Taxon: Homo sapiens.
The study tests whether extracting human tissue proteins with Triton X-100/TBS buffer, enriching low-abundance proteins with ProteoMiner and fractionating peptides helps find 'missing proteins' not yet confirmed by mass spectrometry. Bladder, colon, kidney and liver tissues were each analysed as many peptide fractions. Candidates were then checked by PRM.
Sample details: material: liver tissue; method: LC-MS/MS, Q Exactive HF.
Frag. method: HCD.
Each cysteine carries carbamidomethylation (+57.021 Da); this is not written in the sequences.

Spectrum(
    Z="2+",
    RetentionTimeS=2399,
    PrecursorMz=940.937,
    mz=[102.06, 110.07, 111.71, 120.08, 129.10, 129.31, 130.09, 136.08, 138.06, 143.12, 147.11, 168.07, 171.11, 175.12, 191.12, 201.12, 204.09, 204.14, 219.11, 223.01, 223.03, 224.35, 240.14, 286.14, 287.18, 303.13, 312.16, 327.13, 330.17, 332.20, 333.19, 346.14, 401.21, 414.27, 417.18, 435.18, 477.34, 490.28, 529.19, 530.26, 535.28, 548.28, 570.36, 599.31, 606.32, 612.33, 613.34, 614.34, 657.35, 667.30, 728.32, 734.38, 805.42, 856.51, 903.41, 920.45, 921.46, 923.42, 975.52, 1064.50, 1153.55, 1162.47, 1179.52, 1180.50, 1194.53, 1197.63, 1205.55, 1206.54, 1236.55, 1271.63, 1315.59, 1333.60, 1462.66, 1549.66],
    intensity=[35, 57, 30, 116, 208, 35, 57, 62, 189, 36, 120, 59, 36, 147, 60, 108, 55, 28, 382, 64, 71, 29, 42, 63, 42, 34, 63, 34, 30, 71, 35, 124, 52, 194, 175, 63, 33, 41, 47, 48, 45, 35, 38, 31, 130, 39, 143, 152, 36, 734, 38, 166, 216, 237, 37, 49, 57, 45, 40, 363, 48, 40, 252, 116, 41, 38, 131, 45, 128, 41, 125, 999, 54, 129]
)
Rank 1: FALSEPGN(deam)GSDAGAASTTAR, firm, 99%
Mods: deamidation on N8 | Calculated mass: 1879.8548 Da | Cleavages seen: 13 of 19 | Source protein: Short-chain specific acyl-CoA dehydrogenase, mitochondrial (ACADS, P16219) | Protein positions: 152-171 | Protein's organism: Homo sapiens | Precursor neutral mass: 1879.859 Da
Identified fragments: y15 1333.60 | y15(2+) 667.30 | b2 219.11 | y12 1064.50 | y13 1179.52 | y9 805.42 | y8 734.38 | y1 175.12 | y6 606.32 | y17 1549.66 | y14 1236.55 | y15-H2O 1315.59 | Imm-F 120.08 | internal-LS 201.12 | b3 332.20 | internal-LSE-H2O 312.16 | a2 191.12 | y10 iso1 921.46 | y16 1462.66 | b4-H2O 401.21 | y10 920.45 | b5-H2O 530.26 | internal-PGN(deam)GSD 529.19 | y5 535.28 | y10-NH3 903.41 | Imm-E 102.06 | b5 548.28 | internal-PGN(deam)G 327.13 | internal-LSE 330.17